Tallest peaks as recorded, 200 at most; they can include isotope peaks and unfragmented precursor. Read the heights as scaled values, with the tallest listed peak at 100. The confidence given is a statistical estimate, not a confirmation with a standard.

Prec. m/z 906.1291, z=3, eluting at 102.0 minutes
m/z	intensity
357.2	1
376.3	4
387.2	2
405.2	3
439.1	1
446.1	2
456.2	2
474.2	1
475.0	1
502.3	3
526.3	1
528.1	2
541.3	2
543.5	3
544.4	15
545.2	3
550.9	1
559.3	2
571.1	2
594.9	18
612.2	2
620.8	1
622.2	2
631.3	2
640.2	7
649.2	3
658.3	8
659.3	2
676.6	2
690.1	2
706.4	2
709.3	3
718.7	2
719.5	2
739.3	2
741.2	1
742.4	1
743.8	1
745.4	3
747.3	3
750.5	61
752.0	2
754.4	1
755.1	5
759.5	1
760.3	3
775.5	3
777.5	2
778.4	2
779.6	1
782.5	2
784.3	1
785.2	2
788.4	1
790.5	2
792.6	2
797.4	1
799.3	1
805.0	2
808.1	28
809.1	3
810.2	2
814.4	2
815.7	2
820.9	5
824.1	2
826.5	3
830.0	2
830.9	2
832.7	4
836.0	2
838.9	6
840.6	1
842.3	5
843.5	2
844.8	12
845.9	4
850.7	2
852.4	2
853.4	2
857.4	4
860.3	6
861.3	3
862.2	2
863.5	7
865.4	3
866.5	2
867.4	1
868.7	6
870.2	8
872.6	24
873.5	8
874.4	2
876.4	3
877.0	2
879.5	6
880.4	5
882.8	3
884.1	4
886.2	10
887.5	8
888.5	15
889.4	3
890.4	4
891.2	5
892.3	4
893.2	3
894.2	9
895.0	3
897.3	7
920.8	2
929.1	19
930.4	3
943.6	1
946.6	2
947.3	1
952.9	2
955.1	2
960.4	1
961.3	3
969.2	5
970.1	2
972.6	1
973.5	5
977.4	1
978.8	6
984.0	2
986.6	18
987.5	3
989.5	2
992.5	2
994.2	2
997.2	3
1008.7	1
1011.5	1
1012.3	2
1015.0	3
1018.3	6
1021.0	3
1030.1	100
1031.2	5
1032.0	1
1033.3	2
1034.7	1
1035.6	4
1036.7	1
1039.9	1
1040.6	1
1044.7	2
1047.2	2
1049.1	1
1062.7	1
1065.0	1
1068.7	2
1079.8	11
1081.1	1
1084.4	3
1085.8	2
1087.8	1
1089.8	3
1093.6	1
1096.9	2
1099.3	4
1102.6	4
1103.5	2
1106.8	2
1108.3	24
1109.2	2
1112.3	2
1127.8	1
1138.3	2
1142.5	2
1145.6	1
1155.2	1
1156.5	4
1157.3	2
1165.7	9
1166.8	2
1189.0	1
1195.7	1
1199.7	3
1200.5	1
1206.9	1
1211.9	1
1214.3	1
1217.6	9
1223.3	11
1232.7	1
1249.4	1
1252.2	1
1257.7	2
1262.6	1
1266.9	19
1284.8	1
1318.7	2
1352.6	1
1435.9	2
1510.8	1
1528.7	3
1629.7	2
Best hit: ALSDDGVSDLEDPTLTPLK[TMT6plex]DTER (near certain, 99%)
Mods: a TMT 6/10/11-plex tag on K19 | Elemental formula: C112[13C]4H191N28[15N]O45 | Calculated monoisotopic mass: 2715.3653 Da | Precursor error: +0.0 ppm | Share of listed intensity explained: 46% | Bond coverage: 14 of 22 | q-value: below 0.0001 | From protein: Gasdermin-E (GSDME, O60443) | Residues: 422-444 | Neutral mass: 2715.365 Da
Peak annotations:
m/z 405.2: y3
m/z 544.4: y7^2
m/z 594.9: y8^2
m/z 750.5: y11^2
m/z 808.1: y12^2
m/z 872.6: y13^2
m/z 929.1: y14^2
m/z 986.6: y15^2
m/z 1030.1: y16^2
m/z 1079.8: y17^2
m/z 1108.3: y18^2
m/z 1165.7: y19^2
m/z 1223.3: y20^2
m/z 1266.9: y21^2
m/z 844.8: y21^3
m/z 658.3: b7
m/z 745.4: b8
m/z 1102.6: b11
m/z 1217.6: b12
m/z 1528.7: b15
m/z 1629.7: b16
m/z 659.3: b7 M+1
m/z 1103.5: b11 M+1

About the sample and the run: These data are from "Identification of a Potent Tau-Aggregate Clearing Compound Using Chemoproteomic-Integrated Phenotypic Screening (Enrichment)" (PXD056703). Source species: Homo sapiens. The sample: strain: SH-SY5Y; material: cell lysate; extract: streptavidin enrichment of probe-labelled proteins. The sample was digested using trypsin. Spectra were recorded on Orbitrap Fusion Lumos using CID fragmentation. Fragments were measured at unit resolution, so match them within 0.5 m/z.